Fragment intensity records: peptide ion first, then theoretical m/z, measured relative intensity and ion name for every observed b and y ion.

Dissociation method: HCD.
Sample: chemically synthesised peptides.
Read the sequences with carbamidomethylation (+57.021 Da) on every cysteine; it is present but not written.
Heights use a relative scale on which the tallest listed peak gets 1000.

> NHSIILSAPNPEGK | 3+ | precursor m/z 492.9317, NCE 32
147.11|40 <y1>; 204.13|203 <y2>;
215.62|11 <y4²⁺>; 252.11|290 <b2>;
283.16|5 <b5²⁺>; 321.17|488 <y6²⁺>;
333.18|35 <y3>; 339.14|206 <b3>;
339.70|10 <b6²⁺>; 356.68|29 <y7²⁺>;
383.22|23 <b7²⁺>; 430.23|936 <y4>;
452.23|481 <b4>; 544.27|184 <y5>;
565.31|679 <b5>; 641.33|1000 <y6>;
678.39|130 <b6>; 681.87|4 <y13²⁺>;
712.36|113 <y7>; 765.43|61 <b7>;
799.39|281 <y8>; 836.46|17 <b8>;
912.48|33 <y9>

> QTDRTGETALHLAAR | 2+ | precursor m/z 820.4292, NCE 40
175.12|983 <y1>; 230.11|112 <b2>;
246.16|187 <y2>; 317.19|292 <y3>;
345.14|36 <b3>; 426.76|18 <y8²⁺>;
430.28|289 <y4>; 445.20|101 <b8²⁺>;
480.72|128 <b9²⁺>; 501.24|138 <b4>;
537.26|25 <b10²⁺>; 567.34|363 <y5>;
602.29|22 <b5>; 605.79|446 <b11²⁺>;
648.36|611 <y12²⁺>; 659.31|32 <b6>;
662.34|90 <b12²⁺>; 680.42|160 <y6>;
697.85|96 <b13²⁺>; 705.88|40 <y13²⁺>;
733.37|19 <b14²⁺>; 751.46|214 <y7>;
756.40|54 <y14²⁺>; 788.35|146 <b7>;
852.51|355 <y8>; 889.40|71 <b8>;
960.44|399 <b9>; 981.55|87 <y9>;
1038.57|468 <y10>; 1073.52|1000 <b10>;
1139.62|380 <y11>; 1210.58|73 <b11>;
1323.67|21 <b12>; 1394.70|65 <b13>;
1465.74|36 <b14>

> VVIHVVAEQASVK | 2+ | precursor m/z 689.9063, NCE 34
147.11|1000 <y1>; 199.14|743 <b2>;
246.18|238 <y2>; 333.21|172 <y3>;
404.25|118 <y4>; 449.29|493 <b4>;
532.31|169 <y5>; 534.30|870 <y10²⁺>;
548.36|379 <b5>; 567.32|80 <b11²⁺>;
590.84|222 <y11²⁺>; 661.35|175 <y6>;
732.39|399 <y7>; 831.46|964 <y8>;
847.50|102 <b8>; 930.53|719 <y9>;
1046.60|104 <b10>; 1180.67|142 <y11>

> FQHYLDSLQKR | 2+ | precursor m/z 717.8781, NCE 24
175.12|75 <y1>; 276.13|97 <b2>;
413.19|237 <b3>; 431.27|29 <y3>;
544.36|27 <y4>; 576.26|101 <b4>;
580.31|1000 <y9²⁺>; 631.39|158 <y5>;
644.34|69 <y10²⁺>; 689.34|94 <b5>;
746.42|154 <y6>; 804.37|95 <b6>;
859.50|242 <y7>; 1022.56|320 <y8>;
1159.62|189 <y9>; 1260.64|33 <b10>

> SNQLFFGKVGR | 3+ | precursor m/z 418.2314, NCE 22
175.12|10 <y1>; 202.08|342 <b2>;
230.16|11 <y4²⁺>; 232.14|50 <y2>;
258.67|145 <y5²⁺>; 330.14|91 <b3>;
331.21|96 <y3>; 332.20|381 <y6²⁺>;
405.73|969 <y7²⁺>; 443.22|36 <b4>;
462.28|844 <y8²⁺>; 516.33|138 <y5>;
526.31|1000 <y9²⁺>; 583.33|214 <y10²⁺>;
663.39|142 <y6>; 810.46|97 <y7>;
923.55|15 <y8>

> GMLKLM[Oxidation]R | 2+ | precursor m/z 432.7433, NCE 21
175.12|201 <y1>; 189.07|448 <b2>;
282.17|261 <y4²⁺>; 302.15|106 <b3>;
322.15|124 <y2>; 338.71|1000 <y5²⁺>;
404.23|158 <y6²⁺>; 435.24|737 <y3>;
543.33|72 <b5>; 563.33|688 <y4>;
676.42|513 <y5>

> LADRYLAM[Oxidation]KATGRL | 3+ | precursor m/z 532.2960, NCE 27
132.10|56 <y1>; 185.13|68 <b2>;
300.16|29 <b3>; 323.21|147 <y6²⁺>;
345.22|71 <y3>; 366.71|22 <b6²⁺>;
396.72|176 <y7²⁺>; 402.22|52 <b7²⁺>;
432.24|93 <y8²⁺>; 446.27|503 <y4>;
456.26|25 <b4>; 475.74|65 <b8²⁺>;
488.78|34 <y9²⁺>; 517.31|1000 <y5>;
539.79|134 <b9²⁺>; 575.31|229 <b10²⁺>;
619.32|65 <b5>; 625.83|32 <b11²⁺>;
645.40|298 <y6>; 648.37|24 <y11²⁺>;
705.88|169 <y12²⁺>; 732.39|178 <b13²⁺>;
732.40|178 <b6>; 741.40|238 <y13²⁺>;
792.44|61 <y7>; 803.44|308 <b7>;
863.48|33 <y8>; 950.48|209 <b8>

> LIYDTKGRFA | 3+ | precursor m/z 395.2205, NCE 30
227.18|129 <b2>; 237.12|48 <y2>;
289.67|160 <y5²⁺>; 340.20|799 <y6²⁺>;
393.22|29 <y3>; 397.71|341 <y7²⁺>;
450.25|918 <y4>; 479.24|1000 <y8²⁺>;
535.79|328 <y9²⁺>; 578.34|338 <y5>;
679.39|523 <y6>; 794.42|598 <y7>;
957.48|163 <y8>

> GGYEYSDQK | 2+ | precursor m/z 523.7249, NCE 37
115.05|132 <b2>; 147.11|345 <y1>;
275.17|488 <y2>; 278.11|406 <b3>;
390.20|647 <y3>; 407.16|117 <b4>;
477.23|865 <y4>; 640.29|1000 <y5>;
769.34|559 <y6>

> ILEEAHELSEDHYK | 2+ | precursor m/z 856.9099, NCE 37
147.11|313 <y1>; 227.18|1000 <b2>;
310.18|771 <y2>; 356.22|356 <b3>;
447.24|781 <y3>; 485.26|115 <b4>;
556.30|76 <b5>; 562.26|357 <y4>;
579.26|296 <y9²⁺>; 614.78|70 <y10²⁺>;
679.30|47 <y11²⁺>; 691.30|209 <y5>;
702.33|46 <b12²⁺>; 743.83|43 <y12²⁺>;
778.34|517 <y6>; 800.37|50 <y13²⁺>;
822.40|615 <b7>; 891.42|575 <y7>;
935.48|166 <b8>; 1020.46|510 <y8>;
1151.56|45 <b10>; 1157.52|373 <y9>;
1266.58|424 <b11>; 1357.60|98 <y11>;
1486.64|105 <y12>

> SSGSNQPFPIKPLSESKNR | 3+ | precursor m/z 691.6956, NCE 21
175.07|59 <b2>; 175.12|28 <y1>;
319.12|22 <b4>; 433.17|33 <b5>;
465.75|103 <y8²⁺>; 529.80|112 <y9²⁺>;
561.23|188 <b6>; 633.33|21 <y5>;
634.87|225 <y11²⁺>; 708.40|66 <y12²⁺>;
720.36|28 <y6>; 756.93|1000 <y13²⁺>;
805.35|35 <b8>; 820.96|56 <y14²⁺>;
877.98|101 <y15²⁺>; 930.50|117 <y8>;
950.01|136 <y17²⁺>; 1015.48|59 <b10>

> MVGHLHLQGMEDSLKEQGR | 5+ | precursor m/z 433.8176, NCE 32
175.12|386 <y1>; 231.12|104 <b2>;
232.14|219 <y2>; 288.14|62 <b3>;
309.17|368 <y5²⁺>; 338.17|176 <b6²⁺>;
360.20|452 <y3>; 365.71|215 <y6²⁺>;
394.72|89 <b7²⁺>; 409.23|442 <y7²⁺>;
458.74|218 <b8²⁺>; 466.74|385 <y8²⁺>;
487.26|727 <b9²⁺>; 489.24|1000 <y4>;
531.26|194 <y9²⁺>; 538.28|112 <b5>;
617.34|858 <y5>; 675.34|300 <b6>;
730.42|142 <y6>; 788.42|137 <b7>;
817.45|61 <y7>; 973.50|48 <b9>